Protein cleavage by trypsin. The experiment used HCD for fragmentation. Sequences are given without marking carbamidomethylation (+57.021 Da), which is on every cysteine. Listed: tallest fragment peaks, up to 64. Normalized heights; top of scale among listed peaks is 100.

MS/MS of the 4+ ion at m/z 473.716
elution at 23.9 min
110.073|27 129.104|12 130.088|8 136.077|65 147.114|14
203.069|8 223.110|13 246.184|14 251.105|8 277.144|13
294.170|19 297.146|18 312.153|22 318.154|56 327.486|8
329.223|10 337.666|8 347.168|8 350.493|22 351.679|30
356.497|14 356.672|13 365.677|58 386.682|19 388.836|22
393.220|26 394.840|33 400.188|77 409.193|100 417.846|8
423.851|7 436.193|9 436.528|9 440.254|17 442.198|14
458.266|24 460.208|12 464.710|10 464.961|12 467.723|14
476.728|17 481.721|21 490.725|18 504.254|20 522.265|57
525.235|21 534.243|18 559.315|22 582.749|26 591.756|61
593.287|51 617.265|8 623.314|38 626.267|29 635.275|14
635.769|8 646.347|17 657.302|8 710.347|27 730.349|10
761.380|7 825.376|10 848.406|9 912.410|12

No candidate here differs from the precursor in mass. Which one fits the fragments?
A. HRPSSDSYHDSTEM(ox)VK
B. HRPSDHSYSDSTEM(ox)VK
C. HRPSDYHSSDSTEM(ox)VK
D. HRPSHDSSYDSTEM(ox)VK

B

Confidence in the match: confident
Fragment matches: 110.073 immonium H, 129.104 y1-H2O, 130.088 y1-NH3, 136.077 immonium Y, 147.114 y1, 203.069 internal-SD, 223.110 internal-SY-CO, 246.184 y2, 251.105 internal-SY, 277.144 b2-NH3, 294.170 b2, 297.146 b5++, 327.486 b8+++, 329.223 y3-CH4SO, 347.168 y6-NH3++, 356.497 b9+++, 356.672 b6-H2O++, 365.677 b6++, 393.220 y3, 394.840 b10+++, 400.188 b7-H2O++, 409.193 b7++, 423.851 b11+++, 458.266 y4-CH4SO, 481.721 b8-H2O++, 490.725 b8++, 504.254 y4-H2O, 522.265 y4, 525.235 b9-H2O++, 534.243 b9++, 559.315 y5-CH4SO, 582.749 b10-H2O++, 591.756 b10++, 593.287 b5, 623.314 y5, 626.267 b11-H2O++, 635.275 b11++, 646.347 y6-CH4SO, 710.347 y6, 730.349 b6, 761.380 y7-CH4SO, 825.376 y7, 848.406 y8-CH4SO, 912.410 y8